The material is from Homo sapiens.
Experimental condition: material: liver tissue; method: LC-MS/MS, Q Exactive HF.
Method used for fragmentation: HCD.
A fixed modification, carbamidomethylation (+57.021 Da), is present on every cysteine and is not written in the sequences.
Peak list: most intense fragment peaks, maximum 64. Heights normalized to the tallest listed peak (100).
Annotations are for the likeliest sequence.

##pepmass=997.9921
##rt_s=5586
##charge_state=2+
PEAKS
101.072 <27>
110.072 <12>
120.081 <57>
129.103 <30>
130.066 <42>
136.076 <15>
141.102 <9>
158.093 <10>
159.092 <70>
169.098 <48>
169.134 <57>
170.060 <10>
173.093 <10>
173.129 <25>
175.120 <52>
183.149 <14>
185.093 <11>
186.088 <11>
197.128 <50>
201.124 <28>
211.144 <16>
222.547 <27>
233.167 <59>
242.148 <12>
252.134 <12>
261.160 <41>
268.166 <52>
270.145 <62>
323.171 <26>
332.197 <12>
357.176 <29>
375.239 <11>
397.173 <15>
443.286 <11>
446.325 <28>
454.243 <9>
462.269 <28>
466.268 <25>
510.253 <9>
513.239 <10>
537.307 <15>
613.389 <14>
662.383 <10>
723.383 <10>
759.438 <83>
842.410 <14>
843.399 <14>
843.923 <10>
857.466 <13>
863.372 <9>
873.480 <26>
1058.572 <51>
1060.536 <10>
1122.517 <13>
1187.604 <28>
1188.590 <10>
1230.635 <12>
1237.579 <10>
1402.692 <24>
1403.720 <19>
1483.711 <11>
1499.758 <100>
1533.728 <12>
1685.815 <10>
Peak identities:
* 175.120 = y1
* 375.239 = y3
* 462.269 = y4
* 662.383 = y6
* 759.438 = y7
* 873.480 = y8
* 1058.572 = y10
* 1187.604 = y11
* 1402.692 = y13
* 1499.758 = y14
* 1685.815 = y15
* 843.399 = y15++
* 1122.517 = b10
* 1533.728 = b14
* 158.093 = y1-NH3
* 211.144 = a2
* 454.243 = VAWP internal
* 101.072 = Q immonium
* 159.092 = W immonium
Candidates:
#1 (+42.01)-PVAWPSQEGQNPSLSSIR (confidence 0.90)
PTMs: acetylation on the N-terminus; Chemical formula: C87H135N25O29; Cleavages seen: 11 of 17; Species: Homo sapiens; Residues whose order the peaks leave open: P1-A3, S6-Q7, G9-Q10, S13-L14, S16-I17